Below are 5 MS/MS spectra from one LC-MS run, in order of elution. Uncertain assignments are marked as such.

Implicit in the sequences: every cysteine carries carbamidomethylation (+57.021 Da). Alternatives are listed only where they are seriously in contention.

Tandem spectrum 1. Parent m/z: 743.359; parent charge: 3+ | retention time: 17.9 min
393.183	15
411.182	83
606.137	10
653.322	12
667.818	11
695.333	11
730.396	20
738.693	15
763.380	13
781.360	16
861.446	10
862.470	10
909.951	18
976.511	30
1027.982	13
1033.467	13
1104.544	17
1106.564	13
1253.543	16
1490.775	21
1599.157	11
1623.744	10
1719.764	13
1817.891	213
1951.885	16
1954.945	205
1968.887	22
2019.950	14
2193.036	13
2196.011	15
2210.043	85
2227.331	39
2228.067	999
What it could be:
* CIHPCIITEENMNKNNIK, probability 90%
Modified residues: only the fixed ones; Monoisotopic mass: 2227.0548 Da; Intensity explained: 79%
Fragment ions: [(411.182, "b3"), (667.818, "y11++"), (781.360, "b6"), (861.446, "y7"), (1104.544, "y9"), (1253.543, "b10"), (1817.891, "y15"), (1954.945, "y16"), (1968.887, "b16"), (2228.067, "p")]

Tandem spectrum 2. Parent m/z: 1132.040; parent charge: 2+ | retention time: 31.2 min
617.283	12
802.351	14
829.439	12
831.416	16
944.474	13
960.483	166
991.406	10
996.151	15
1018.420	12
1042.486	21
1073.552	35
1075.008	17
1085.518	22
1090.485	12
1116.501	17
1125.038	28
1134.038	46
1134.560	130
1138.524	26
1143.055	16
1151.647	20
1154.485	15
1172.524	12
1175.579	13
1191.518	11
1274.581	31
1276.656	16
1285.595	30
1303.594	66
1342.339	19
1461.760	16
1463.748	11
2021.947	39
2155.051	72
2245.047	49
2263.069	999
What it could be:
* IQCVDGEWTTLPTCVEQVK, probability 60%
* other, probability 40%
Fragment ions: [(802.351, "b7"), (960.483, "y8"), (1073.552, "y9"), (1172.524, "b10-H2O"), (1285.595, "b11-H2O"), (1303.594, "b11"), (1461.760, "y12"), (2021.947, "y17")]

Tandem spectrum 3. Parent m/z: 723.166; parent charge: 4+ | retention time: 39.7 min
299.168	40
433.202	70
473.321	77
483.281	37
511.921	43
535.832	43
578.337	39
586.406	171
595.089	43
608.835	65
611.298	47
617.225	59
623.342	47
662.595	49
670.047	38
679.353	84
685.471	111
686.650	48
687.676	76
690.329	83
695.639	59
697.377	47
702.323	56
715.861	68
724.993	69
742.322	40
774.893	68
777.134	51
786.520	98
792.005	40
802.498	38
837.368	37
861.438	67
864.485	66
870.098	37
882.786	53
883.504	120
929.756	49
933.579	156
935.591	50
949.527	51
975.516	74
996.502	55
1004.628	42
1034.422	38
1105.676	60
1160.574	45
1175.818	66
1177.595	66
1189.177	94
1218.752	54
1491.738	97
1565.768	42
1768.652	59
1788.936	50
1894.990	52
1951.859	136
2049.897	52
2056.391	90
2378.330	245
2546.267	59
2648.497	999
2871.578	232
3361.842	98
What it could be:
* LQGTLPVEARENSLYLTAFTVIGIRK, probability 90%
Modified residues: none; Monoisotopic mass: 2888.6124 Da; Intensity explained: 39%
Fragment ions: [(299.168, "b3"), (473.321, "y4"), (586.406, "y5"), (685.471, "y6"), (786.520, "y7"), (864.485, "y23+++"), (883.504, "y24+++"), (933.579, "y8"), (1004.628, "y9"), (1105.676, "y10"), (1189.177, "y21++"), (1218.752, "y11"), (2648.497, "y24")]

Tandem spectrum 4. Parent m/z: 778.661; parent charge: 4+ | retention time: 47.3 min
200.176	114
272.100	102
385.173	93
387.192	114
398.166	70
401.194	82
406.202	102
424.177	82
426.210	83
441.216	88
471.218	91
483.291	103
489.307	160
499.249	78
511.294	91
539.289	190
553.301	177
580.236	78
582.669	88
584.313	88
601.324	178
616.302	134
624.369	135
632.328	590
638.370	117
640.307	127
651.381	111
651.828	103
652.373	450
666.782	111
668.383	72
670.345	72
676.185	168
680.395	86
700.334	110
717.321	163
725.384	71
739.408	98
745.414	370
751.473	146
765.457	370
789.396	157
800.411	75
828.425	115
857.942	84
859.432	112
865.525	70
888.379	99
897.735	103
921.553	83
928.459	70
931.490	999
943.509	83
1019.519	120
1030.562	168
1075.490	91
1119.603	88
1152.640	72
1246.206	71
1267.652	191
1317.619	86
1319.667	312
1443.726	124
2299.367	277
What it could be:
* LLVYYIVTGEQTAELVSDSVWLNIEEK, probability 90%
Modified residues: none; Monoisotopic mass: 3110.6063 Da; Intensity explained: 40%
Fragment ions: [(387.192, "y3-H2O"), (489.307, "b4"), (539.289, "internal LVYY"), (632.328, "y5"), (652.373, "b5"), (745.414, "y6"), (765.457, "b6"), (857.942, "y15-NH3++"), (931.490, "y7"), (1030.562, "y8"), (1319.667, "y11")]

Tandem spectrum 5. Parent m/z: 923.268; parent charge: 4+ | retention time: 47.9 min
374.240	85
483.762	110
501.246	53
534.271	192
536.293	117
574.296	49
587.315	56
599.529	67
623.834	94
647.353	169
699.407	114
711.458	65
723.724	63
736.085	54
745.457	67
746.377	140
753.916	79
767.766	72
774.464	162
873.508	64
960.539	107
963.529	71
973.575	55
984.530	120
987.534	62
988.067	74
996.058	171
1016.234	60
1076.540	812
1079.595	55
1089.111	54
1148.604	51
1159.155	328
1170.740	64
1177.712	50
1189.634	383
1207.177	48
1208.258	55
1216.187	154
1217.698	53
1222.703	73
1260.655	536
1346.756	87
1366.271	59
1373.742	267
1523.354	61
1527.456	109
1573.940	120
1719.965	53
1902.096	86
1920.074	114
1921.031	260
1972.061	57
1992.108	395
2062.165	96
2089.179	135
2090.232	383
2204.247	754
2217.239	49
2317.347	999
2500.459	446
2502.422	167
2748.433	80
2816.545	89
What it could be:
* RAPSTWLTAYVVKVFSLAVNLIAIDSQVLCGAVK, probability 90%
Modified residues: only the fixed ones; Monoisotopic mass: 3689.0379 Da; Intensity explained: 47%
Fragment ions: [(374.240, "y4"), (483.762, "b9-H2O++"), (501.246, "internal QVLC"), (534.271, "y5"), (574.296, "b10++"), (623.834, "b11++"), (647.353, "y6"), (960.539, "b17++"), (984.530, "b9"), (987.534, "b18-NH3++"), (996.058, "b18++"), (1076.540, "y10"), (1159.155, "b21++"), (1189.634, "y11"), (1207.177, "b22-NH3++"), (1222.703, "y23++"), (1260.655, "y12"), (1373.742, "y13"), (1719.965, "b15"), (1902.096, "b17-H2O"), (1920.074, "b17"), (2204.247, "b20"), (2217.239, "y21"), (2816.545, "b26")]

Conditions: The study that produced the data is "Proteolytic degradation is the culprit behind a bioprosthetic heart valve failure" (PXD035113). This one is from Homo sapiens. Leaflet tissue homogenised in T-PER with protease inhibitors, acetone precipitation, urea, DTT/iodoacetamide, trypsin digestion, C18 ZipTip desalting; nanoUHPLC C18 (Bruker Fifteen column), timsTOF Pro DDA-PASEF, positive mode. Protease for the digest: trypsin.